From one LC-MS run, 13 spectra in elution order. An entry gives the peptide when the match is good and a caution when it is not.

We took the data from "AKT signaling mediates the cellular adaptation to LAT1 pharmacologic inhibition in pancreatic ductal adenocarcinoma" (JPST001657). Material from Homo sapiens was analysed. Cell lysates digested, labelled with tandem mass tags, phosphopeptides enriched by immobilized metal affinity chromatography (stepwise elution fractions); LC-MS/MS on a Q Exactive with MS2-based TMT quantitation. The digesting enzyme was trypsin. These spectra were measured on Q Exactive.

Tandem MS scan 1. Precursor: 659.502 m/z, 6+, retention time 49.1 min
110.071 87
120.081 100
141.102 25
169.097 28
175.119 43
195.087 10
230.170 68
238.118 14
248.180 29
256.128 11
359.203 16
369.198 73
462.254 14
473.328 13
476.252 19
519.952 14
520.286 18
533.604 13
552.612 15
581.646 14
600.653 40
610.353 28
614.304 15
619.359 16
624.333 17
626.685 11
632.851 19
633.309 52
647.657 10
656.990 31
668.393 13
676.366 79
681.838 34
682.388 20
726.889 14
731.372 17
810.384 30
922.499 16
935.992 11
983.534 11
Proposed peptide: [TMT6plex]-RRS[Phospho]LEPAENVHGAGGGAFPASQTPSK[TMT6plex]PASADGHR via the M+1 peak (probable)
Theoretical neutral mass: 3949.9703 Da
Backbone bonds with an ion: 13 of 33
Protein: Proto-oncogene tyrosine-protein kinase Src (SRC, P12931)
Taxon: Homo sapiens
Peak identities:
110.071 H immonium
120.081 F immonium
141.102 int PA-CO
169.097 int PA
175.119 y(1)
195.087 int HG
230.170 whole tag
238.118 int PAS-H2O
256.128 int PAS
369.198 y(3)
476.252 b(5)^2+
533.604 b(11)^3+
552.612 b(12)^3+
614.304 b(15)^3+
632.851 b(9)-H3PO4^2+
633.309 b(16)^3+
656.990 b(17)^3+
676.366 y(11)^2+
681.838 b(9)^2+
682.388 b(10)-H3PO4^2+
726.889 y(12)^2+
731.372 b(10)^2+
810.384 y(8)
935.992 b(17)-H3PO4^2+

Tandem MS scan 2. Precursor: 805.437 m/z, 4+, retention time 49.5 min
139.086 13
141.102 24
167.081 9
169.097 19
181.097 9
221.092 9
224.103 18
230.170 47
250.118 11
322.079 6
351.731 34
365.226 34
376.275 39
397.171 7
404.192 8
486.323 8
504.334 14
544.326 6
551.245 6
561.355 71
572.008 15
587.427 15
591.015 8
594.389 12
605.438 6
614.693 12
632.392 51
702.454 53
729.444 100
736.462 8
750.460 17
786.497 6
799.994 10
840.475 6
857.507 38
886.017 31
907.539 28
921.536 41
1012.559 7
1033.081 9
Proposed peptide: [TMT6plex]-K[TMT6plex]N[Deamidated]QK[TMT6plex]PS[Phospho]QVNGAPGSPTEPAGQK[TMT6plex] via the M+1 peak (probable)
Theoretical neutral mass: 3216.7315 Da
Backbone bonds with an ion: 8 of 21
Protein: Myb-binding protein 1A (MYBBP1A, Q9BQG0)
Taxon: Homo sapiens
Peak identities:
141.102 int AP-CO
169.097 int AP
230.170 whole tag
351.731 b(2)^2+
365.226 y(5)^2+
376.275 y(1)
486.323 y(2)-H2O
504.334 y(2)
544.326 y(3)-NH3
561.355 y(3)
587.427 b(1)
594.389 b(4)^2+
632.392 y(4)
702.454 b(2)
729.444 y(5)
840.475 y(6)-H2O

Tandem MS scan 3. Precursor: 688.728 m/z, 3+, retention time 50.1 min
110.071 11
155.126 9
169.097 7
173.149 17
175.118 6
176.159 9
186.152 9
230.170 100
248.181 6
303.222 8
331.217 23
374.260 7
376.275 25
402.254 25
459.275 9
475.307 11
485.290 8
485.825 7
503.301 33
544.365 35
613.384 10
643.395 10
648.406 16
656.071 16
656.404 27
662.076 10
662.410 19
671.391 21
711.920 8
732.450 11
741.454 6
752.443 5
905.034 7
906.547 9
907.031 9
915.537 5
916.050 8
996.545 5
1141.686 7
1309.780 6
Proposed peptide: [TMT6plex]-TATPAPVEK[TMT6plex]S[Phospho]PAK[TMT6plex] (secure)
Theoretical neutral mass: 2063.1636 Da
Backbone bonds with an ion: 7 of 12
Protein: Histone H1.5 (H1-5, P16401)
Taxon: Homo sapiens
Peak identities:
169.097 int PA
230.170 whole tag
303.222 a(1)
331.217 b(1)
374.260 a(2)
376.275 y(1)
402.254 b(2)
475.307 a(3)
485.290 b(3)-H2O
485.825 y(5)-H3PO4^2+
503.301 b(3)
544.365 y(3)
613.384 y(4)-H3PO4
643.395 a(5)
648.406 y(8)-H3PO4^2+
656.071 prec-H3PO4^3+
656.404 prec-H3PO4^3+ isotope
671.391 b(5)
711.920 b(10)-H3PO4^2+
732.450 y(10)-H3PO4^2+
996.545 b(8)

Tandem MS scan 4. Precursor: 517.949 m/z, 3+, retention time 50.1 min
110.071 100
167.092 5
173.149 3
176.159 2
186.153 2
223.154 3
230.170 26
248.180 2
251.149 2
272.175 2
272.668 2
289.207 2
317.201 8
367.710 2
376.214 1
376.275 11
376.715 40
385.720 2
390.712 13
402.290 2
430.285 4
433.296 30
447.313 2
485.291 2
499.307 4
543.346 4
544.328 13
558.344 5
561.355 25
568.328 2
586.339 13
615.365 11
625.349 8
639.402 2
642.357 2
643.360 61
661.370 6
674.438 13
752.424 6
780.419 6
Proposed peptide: [TMT6plex]-SLS[Phospho]SGHLQGK[TMT6plex] (favoured); else [TMT6plex]-SLSS[Phospho]GHLQGK[TMT6plex] (outside chance)
The fragments leave the site open.
Protein: Centrosomal protein of 41 kDa (CEP41, Q9BYV8)
Taxon: Homo sapiens
Peak identities (first sequence):
110.071 H immonium
223.154 int HL-CO
230.170 whole tag
251.149 int HL
272.668 y(3)-NH3^2+
289.207 a(1)
317.201 b(1)
376.275 y(1)
390.712 b(6)-H3PO4^2+
402.290 a(2)
430.285 b(2)
433.296 y(2)
485.291 prec-H3PO4^3+
499.307 b(3)-H3PO4
543.346 y(3)-H2O
544.328 y(3)-NH3
561.355 y(3)
586.339 b(4)-H3PO4
643.360 b(5)-H3PO4
674.438 y(4)
780.419 b(6)-H3PO4

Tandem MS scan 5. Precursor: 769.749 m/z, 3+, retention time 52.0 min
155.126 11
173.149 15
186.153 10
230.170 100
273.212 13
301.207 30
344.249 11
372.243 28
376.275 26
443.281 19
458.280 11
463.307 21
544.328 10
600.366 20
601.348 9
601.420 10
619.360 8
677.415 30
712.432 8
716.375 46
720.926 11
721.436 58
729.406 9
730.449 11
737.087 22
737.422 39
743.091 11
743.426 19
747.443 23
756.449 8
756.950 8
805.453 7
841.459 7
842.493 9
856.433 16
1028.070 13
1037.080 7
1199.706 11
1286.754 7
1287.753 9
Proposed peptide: [TMT6plex]-AAATGNAS[Phospho]PGK[TMT6plex]LEHSK[TMT6plex] via the M+1 peak (favoured); else [TMT6plex]-AAAT[Phospho]GN[Deamidated]ASPGK[TMT6plex]LEHSK[TMT6plex] (outside chance)
Protein: Lysine-specific histone demethylase 2 (KDM1B, Q8NB78)
Taxon: Homo sapiens
Peak identities (first sequence):
230.170 whole tag
273.212 a(1)
301.207 b(1)
344.249 a(2)
372.243 b(2)
376.275 y(1)
443.281 b(3)
463.307 y(2)
544.328 b(4)
600.366 y(3)
601.348 b(5)
677.415 y(8)^2+
729.406 y(4)
747.443 y(10)-H3PO4^2+
842.493 y(5)

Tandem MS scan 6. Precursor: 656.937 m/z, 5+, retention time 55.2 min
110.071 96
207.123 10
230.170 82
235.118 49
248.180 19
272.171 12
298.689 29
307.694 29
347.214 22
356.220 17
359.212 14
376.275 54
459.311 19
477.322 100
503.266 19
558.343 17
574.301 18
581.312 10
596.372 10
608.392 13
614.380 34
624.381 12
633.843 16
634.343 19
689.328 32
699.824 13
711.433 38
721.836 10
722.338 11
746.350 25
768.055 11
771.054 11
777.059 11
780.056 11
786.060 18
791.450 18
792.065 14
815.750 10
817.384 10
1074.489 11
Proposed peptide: [TMT6plex]-ESGADGASTS[Phospho]PRNQNK[TMT6plex]PFSVPHTK[TMT6plex] via the M+1 peak (uncertain); else [TMT6plex]-ESGADGAS[Phospho]TSPRNQNK[TMT6plex]PFSVPHTK[TMT6plex] via the M+1 peak (outside chance); else [TMT6plex]-ESGADGAST[Phospho]SPRNQNK[TMT6plex]PFSVPHTK[TMT6plex] via the M+1 peak (outside chance); else [TMT6plex]-ESGADGASTSPRNQNK[TMT6plex]PFS[Phospho]VPHTK[TMT6plex] via the M+1 peak (outside chance)
The fragments leave the site open.
Peak identities (first sequence):
110.071 H immonium
207.123 int PH-CO
230.170 whole tag
235.118 int PH
298.689 y(3)-H2O^2+
307.694 y(3)^2+
347.214 y(4)-H2O^2+
356.220 y(4)^2+
359.212 b(1)
376.275 y(1)
459.311 y(2)-H2O
477.322 y(2)
503.266 b(3)
574.301 b(4)
596.372 y(3)-H2O
614.380 y(3)
689.328 b(5)
711.433 y(4)
746.350 b(6)
817.384 b(7)
1074.489 b(10)-H3PO4

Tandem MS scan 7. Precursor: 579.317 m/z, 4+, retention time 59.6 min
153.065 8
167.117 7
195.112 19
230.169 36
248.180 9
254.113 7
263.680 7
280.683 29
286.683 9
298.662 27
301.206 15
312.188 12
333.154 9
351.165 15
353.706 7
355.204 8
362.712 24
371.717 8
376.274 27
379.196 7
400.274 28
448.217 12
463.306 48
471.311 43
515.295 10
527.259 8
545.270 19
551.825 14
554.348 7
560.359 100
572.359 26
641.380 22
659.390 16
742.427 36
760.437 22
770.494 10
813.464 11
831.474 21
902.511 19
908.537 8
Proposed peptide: [TMT6plex]-AVATSTAAPPPPSS[Phospho]PLPSK[TMT6plex] (favoured); else [TMT6plex]-AVATSTAAPPPPS[Phospho]SPLPSK[TMT6plex] (outside chance)
The fragments leave the site open.
Protein: Ubiquitin-associated protein 2-like (UBAP2L, Q14157)
Taxon: Homo sapiens
Peak identities (first sequence):
167.117 int PP-CO
195.112 int PP
230.169 whole tag
280.683 y(3)^2+
301.206 b(1)
376.274 y(1)
379.196 int PPPS
400.274 b(2)
463.306 y(2)
471.311 b(3)
554.348 b(4)-H2O
560.359 y(3)
572.359 b(4)
641.380 b(5)-H2O
659.390 b(5)
742.427 b(6)-H2O
760.437 b(6)
770.494 y(5)
813.464 b(7)-H2O
831.474 b(7)
902.511 b(8)

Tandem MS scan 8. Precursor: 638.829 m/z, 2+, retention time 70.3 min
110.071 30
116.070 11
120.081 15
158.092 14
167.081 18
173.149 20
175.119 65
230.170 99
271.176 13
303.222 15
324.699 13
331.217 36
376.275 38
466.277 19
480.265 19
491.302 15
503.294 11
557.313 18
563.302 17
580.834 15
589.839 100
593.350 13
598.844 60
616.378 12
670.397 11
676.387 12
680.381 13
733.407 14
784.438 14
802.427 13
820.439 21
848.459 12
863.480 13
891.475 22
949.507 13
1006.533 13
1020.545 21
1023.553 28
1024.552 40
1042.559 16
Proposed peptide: [TMT6plex]-TYS[Phospho]LGSALR (secure)
Theoretical neutral mass: 1275.6427 Da
Backbone bonds with an ion: 4 of 8
Protein: Vimentin (VIM, P08670)
Taxon: Homo sapiens
Peak identities:
158.092 y(1)-NH3
175.119 y(1)
230.170 whole tag
271.176 y(2)-NH3
303.222 a(1)
331.217 b(1)
503.294 y(5)
563.302 b(3)-H3PO4
589.839 prec-H3PO4^2+
616.378 y(6)
676.387 b(4)-H3PO4
733.407 b(5)-H3PO4
820.439 b(6)-H3PO4
848.459 y(8)-H3PO4
891.475 b(7)-H3PO4

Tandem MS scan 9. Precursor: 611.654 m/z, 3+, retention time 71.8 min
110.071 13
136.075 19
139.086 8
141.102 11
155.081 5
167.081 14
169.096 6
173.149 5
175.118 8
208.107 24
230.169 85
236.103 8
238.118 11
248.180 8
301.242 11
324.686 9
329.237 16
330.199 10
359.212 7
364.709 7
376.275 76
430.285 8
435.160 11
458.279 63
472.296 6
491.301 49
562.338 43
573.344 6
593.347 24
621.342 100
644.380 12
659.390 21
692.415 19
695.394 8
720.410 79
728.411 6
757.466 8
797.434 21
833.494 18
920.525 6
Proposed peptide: [TMT6plex]-VEYVLSSS[Phospho]PADK[TMT6plex] (probable)
Theoretical neutral mass: 1831.9374 Da
Backbone bonds with an ion: 10 of 11
Protein: Pumilio homolog 2 (PUM2, Q8TB72)
Taxon: Homo sapiens
Peak identities:
136.075 Y immonium
141.102 int PA-CO
169.096 int PA
230.169 whole tag
301.242 a(1)
329.237 b(1)
330.199 y(4)^2+
364.709 y(5)-H3PO4^2+
376.275 y(1)
430.285 a(2)
458.279 b(2)
491.301 y(2)
562.338 y(3)
593.347 a(3)
621.342 b(3)
659.390 y(4)
692.415 a(4)
720.410 b(4)
728.411 y(5)-H3PO4
833.494 b(5)
920.525 b(6)

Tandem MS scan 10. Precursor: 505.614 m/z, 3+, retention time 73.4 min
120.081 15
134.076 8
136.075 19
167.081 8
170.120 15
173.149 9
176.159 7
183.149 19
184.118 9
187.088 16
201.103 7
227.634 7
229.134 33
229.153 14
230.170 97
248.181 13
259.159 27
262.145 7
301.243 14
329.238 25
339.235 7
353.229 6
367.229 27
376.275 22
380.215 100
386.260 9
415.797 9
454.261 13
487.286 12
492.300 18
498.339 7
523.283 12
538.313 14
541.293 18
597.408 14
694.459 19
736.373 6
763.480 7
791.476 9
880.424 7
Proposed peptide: [TMT6plex]-HSSIS[Phospho]PVRLPL (probable); else [TMT6plex]-HSS[Phospho]ISPVRLPL (outside chance)
The fragments leave the site open.
Theoretical neutral mass: 1513.8221 Da
Backbone bonds with an ion: 7 of 10
Protein: Cyclin-dependent kinase 12 (CDK12, Q9NYV4)
Taxon: Homo sapiens
Peak identities (first sequence):
184.118 b(1)^2+
227.634 b(2)^2+
229.153 y(2)
230.170 whole tag
262.145 b(3)-H2O^2+
339.235 a(1)
353.229 int PVR
367.229 b(1)
454.261 b(2)
498.339 y(4)
523.283 b(3)-H2O
538.313 b(8)-H3PO4^2+
541.293 b(3)
597.408 y(5)
694.459 y(6)
763.480 y(7)-H3PO4

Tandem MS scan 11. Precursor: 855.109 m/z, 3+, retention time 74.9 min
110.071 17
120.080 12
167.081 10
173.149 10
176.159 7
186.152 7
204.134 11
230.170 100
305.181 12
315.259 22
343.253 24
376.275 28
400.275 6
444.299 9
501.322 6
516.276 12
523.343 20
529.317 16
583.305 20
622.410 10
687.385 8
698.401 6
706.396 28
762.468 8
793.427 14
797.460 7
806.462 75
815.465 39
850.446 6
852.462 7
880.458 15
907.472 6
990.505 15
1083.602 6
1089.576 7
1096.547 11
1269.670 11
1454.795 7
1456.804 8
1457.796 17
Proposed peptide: no reliable match

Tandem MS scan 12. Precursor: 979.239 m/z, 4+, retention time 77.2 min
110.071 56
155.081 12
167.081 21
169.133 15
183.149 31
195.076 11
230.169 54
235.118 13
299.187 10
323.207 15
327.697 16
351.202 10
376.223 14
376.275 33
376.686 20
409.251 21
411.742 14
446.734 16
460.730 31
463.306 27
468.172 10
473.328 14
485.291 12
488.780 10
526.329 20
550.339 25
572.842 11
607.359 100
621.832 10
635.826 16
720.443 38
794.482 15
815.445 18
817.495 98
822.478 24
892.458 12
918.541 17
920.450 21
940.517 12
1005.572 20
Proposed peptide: [TMT6plex]-RAS[Phospho]AGPAPGPVVTAEGLHPSLPS[Phospho]PTGNSTPLGSSK[TMT6plex] via the M+1 peak (uncertain); else [TMT6plex]-RAS[Phospho]AGPAPGPVVTAEGLHPS[Phospho]LPSPTGNSTPLGSSK[TMT6plex] via the M+1 peak (outside chance); else [TMT6plex]-RAS[Phospho]AGPAPGPVVTAEGLHPSLPSPT[Phospho]GN[Deamidated]STPLGSSK[TMT6plex] (outside chance); else [TMT6plex]-RAS[Phospho]AGPAPGPVVTAEGLHPSLPSPT[Phospho]GNSTPLGSSK[TMT6plex] via the M+1 peak (outside chance)
Protein: TBC1 domain family member 10B (TBC1D10B, Q4KMP7)
Taxon: Homo sapiens
Peak identities (first sequence):
110.071 H immonium
155.081 int GP
230.169 whole tag
235.118 int HP
299.187 b(4)-H3PO4^2+
327.697 b(5)-H3PO4^2+
351.202 int PGPV
376.223 b(6)-H3PO4^2+
376.275 y(1)
376.686 b(5)^2+
409.251 y(6)^2+
411.742 b(7)-H3PO4^2+
460.730 b(7)^2+
463.306 y(2)
488.780 b(9)-H3PO4^2+
526.329 b(3)-H3PO4
550.339 y(3)
607.359 y(4)
635.826 b(11)^2+
720.443 y(5)
815.445 b(16)-H3PO4^2+
817.495 y(6)
822.478 b(7)-H3PO4
892.458 a(7)
918.541 y(7)
920.450 b(7)
940.517 b(18)-H3PO4^2+
1005.572 y(8)

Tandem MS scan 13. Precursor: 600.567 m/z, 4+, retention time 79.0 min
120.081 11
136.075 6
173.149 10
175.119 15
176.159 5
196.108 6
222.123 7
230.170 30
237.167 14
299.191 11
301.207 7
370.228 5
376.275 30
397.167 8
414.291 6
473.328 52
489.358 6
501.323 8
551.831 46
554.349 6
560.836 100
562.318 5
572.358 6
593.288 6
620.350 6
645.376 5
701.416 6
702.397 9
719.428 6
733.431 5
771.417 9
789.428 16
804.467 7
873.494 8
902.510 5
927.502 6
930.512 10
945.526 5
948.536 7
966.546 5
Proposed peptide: [TMT6plex]-ALSSGGSITS[Phospho]PPLS[Phospho]PALPK[TMT6plex] via the M+1 peak (favoured); else [TMT6plex]-ALSSGGSIT[Phospho]SPPLS[Phospho]PALPK[TMT6plex] via the M+1 peak (outside chance); else [TMT6plex]-ALSSGGSIT[Phospho]S[Phospho]PPLSPALPK[TMT6plex] via the M+1 peak (outside chance)
The fragments leave the site open.
Protein: GRB10-interacting GYF protein 2 (GIGYF2, Q6Y7W6)
Taxon: Homo sapiens
Peak identities (first sequence):
230.170 whole tag
237.167 y(2)^2+
301.207 b(1)
376.275 y(1)
414.291 b(2)
473.328 y(2)
501.323 b(3)
645.376 b(5)
702.397 b(6)
771.417 b(7)-H2O
789.428 b(7)
902.510 b(8)